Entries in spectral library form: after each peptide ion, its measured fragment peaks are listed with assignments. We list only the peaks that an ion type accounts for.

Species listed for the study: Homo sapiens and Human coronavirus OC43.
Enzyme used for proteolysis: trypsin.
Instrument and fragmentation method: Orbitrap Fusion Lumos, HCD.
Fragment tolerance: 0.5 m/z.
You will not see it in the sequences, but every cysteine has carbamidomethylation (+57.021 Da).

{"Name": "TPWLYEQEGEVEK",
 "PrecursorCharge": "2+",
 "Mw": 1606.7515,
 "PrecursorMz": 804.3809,
 "data": [[136.1, 2, "immonium Y"], [147.1, 9, "y1"], [159.0, 48, "immonium W"], [171.1, 24, "a2"], [199.1, 17, "b2"], [258.2, 12, "y2-18"], [276.2, 10, "y2"], [367.2, 5, "b3-18"], [375.2, 12, "y3"], [385.2, 38, "b3"], [386.1, 5, "b3+i"], [470.2, 10, "a4"], [480.2, 4, "b4-18"], [498.3, 25, "b4"], [499.4, 3, "b4+i"], [504.3, 4, "y4"], [543.3, 2, "y5-18"], [561.2, 20, "y5"], [562.4, 3, "y5+i"], [633.3, 5, "a5"], [643.3, 3, "b5-18"], [644.2, 2, "b5-18+i"], [661.2, 7, "b5"], [672.3, 4, "y6-18"], [690.2, 13, "y6"], [691.2, 3, "y6+i"], [705.4, 4, "y11(2+)"], [754.0, 28, "y12(2+)"], [790.3, 5, "b6"], [795.5, 7, "p-18(2+)"], [818.6, 22, "y7"], [918.4, 4, "b7"], [929.4, 7, "y8-18"], [947.4, 39, "y8"], [948.5, 12, "y8+i"], [1093.4, 2, "y9-17"], [1110.5, 100, "y9"], [1111.6, 28, "y9+i"], [1223.6, 53, "y10"], [1224.7, 20, "y10+i"], [1233.5, 5, "b10"], [1234.5, 3, "b10+i"], [1332.6, 2, "b11"], [1409.7, 29, "y11"], [1410.8, 14, "y11+i"]]}
Est. probability: 99%